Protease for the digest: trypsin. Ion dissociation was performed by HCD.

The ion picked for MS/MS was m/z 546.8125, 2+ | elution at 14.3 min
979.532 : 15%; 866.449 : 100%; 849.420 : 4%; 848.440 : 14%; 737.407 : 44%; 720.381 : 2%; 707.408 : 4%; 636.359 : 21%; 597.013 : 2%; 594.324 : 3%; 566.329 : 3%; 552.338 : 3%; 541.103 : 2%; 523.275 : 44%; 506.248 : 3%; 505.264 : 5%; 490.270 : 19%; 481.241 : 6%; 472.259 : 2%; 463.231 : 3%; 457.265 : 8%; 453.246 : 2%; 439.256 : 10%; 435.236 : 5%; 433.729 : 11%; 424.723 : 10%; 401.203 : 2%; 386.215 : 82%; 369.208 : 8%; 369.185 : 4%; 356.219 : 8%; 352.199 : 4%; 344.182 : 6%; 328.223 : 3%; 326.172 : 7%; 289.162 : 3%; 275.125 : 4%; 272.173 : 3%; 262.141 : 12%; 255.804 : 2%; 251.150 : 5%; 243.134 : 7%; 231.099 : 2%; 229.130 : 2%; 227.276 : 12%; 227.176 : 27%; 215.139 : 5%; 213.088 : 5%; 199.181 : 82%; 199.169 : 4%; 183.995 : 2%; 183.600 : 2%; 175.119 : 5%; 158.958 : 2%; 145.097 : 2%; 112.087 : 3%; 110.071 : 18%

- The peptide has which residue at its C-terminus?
  It is arginine (R).

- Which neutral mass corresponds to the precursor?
  The neutral mass is 1091.610 Da, from (m/z − 1.00728) × 2.

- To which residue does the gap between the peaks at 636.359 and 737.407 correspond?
  The difference is 101.048, which corresponds to threonine (T), residue mass 101.048.

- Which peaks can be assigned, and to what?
  y1 = 175.119, y3 = 289.162, y4 = 386.215, y5 = 523.275, y5^2 = 262.141, y6 = 636.359, y7 = 737.407, y7^2 = 369.208, y8 = 866.449, y8^2 = 433.729, y9 = 979.532, y9^2 = 490.270, b2 = 227.176, b3 = 356.219, b4 = 457.265, b6 = 707.408, y4-17 = 369.185, y5-17 = 506.248, y7-17 = 720.381, y8-18 = 848.440, y8-17 = 849.420, y8-18^2 = 424.723, b4-18 = 439.256, b5-18 = 552.338, a2 = 199.181, a3 = 328.223, internal ET-18 = 213.088, internal TL = 215.139, internal ET = 231.099, internal IE = 243.134, internal LH = 251.150, internal IET-18 = 326.172, internal IET = 344.182, internal TLH = 352.199, internal ETLH = 481.241, imm H = 110.071, imm R-17 = 112.087

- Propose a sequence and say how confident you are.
  IIETLHPGGR
Conf.: very strong, 99%

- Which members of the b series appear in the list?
  b2, b3, b4 and b6.